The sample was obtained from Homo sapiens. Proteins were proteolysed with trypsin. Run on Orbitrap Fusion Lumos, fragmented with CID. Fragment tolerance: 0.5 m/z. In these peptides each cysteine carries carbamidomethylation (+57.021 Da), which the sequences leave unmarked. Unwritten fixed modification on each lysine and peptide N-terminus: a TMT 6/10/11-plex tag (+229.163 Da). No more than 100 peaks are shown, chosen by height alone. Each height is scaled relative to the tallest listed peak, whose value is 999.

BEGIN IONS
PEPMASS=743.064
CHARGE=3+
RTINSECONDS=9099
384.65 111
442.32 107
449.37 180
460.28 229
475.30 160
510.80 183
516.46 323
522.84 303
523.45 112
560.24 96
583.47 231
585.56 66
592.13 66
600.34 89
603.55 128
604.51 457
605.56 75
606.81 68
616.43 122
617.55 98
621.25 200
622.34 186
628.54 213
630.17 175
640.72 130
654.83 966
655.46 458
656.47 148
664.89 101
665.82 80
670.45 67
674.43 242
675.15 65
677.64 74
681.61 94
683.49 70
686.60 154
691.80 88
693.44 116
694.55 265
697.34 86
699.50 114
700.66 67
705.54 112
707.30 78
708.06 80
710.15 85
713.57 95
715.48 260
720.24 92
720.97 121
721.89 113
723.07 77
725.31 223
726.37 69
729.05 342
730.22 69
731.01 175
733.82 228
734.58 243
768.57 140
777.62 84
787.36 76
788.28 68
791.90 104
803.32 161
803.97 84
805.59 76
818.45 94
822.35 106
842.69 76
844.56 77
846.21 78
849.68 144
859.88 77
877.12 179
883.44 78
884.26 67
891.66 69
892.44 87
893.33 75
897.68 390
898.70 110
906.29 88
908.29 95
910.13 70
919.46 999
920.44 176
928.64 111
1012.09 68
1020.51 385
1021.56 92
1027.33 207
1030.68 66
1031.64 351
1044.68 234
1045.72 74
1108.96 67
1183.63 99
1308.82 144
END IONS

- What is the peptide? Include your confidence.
    AGLLALEFYTPEAFNWR	secure, 99%

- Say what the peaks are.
  460.28 → y_7²⁺
475.30 → y_3
510.80 → y_8²⁺
522.84 → b_8²⁺
604.51 → b_9²⁺
622.34 → y_4
654.83 → b_10²⁺
655.46 → b_5
656.47 → b_5 iso1
693.44 → y_5
694.55 → b_11-H2O²⁺
768.57 → b_6
787.36 → y_12²⁺
822.35 → y_6 or y_13²⁺
877.12 → b_14²⁺
897.68 → b_7
898.70 → b_7 iso1
919.46 → y_7
920.44 → y_7 iso1
1020.51 → y_8
1021.56 → y_8 iso1
1027.33 → b_16²⁺
1044.68 → b_8
1045.72 → b_8 iso1
1183.63 → y_9
1308.82 → b_10

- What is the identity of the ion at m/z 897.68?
  It is b_7 at m/z 897.68: the first 7 residues (AGLLALE), charge 1+.

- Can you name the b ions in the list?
  b5, b6, b7, b8, b9, b10, b14 and b16.